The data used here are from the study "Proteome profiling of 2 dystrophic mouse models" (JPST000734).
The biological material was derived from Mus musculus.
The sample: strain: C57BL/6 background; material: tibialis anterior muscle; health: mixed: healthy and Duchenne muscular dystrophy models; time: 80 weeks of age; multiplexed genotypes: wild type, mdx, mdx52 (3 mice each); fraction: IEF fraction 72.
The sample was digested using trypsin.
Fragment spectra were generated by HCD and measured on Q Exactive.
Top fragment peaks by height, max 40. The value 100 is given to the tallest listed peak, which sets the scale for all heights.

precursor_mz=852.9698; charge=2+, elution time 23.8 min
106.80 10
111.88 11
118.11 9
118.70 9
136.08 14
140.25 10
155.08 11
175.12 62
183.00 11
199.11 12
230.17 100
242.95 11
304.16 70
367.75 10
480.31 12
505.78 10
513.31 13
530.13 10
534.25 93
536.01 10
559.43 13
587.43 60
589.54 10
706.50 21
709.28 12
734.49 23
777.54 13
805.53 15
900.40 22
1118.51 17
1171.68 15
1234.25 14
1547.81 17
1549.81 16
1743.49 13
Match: [TMT6plex]-K[TMT6plex]FAPGPDTEER (very strong)
Modified residues: a TMT 6/10/11-plex tag on the N-terminus and a TMT 6/10/11-plex tag on K1 | Formula: C70[13C]8H123N17[15N]2O23 | Calculated mass: 1703.9248 Da | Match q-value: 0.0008 | Source protein: Thiamine-triphosphatase (Thtpa, Q8JZL3) | Location: 11-21 | Organism: Mus musculus | Precursor neutral mass: 1703.925 Da | Residues the ladder does not order: P4-G5, P6-D7, T8-E9
Peak assignments:
155.08: internal PG
175.12: y(1)
230.17: whole tag
304.16: y(2)
480.31: b(5)++
534.25: y(4)
559.43: a(1)
587.43: b(1)
706.50: a(2)
734.49: b(2)
777.54: a(3)
805.53: b(3)
900.40: y(8)
1118.51: y(10)
1171.68: b(7)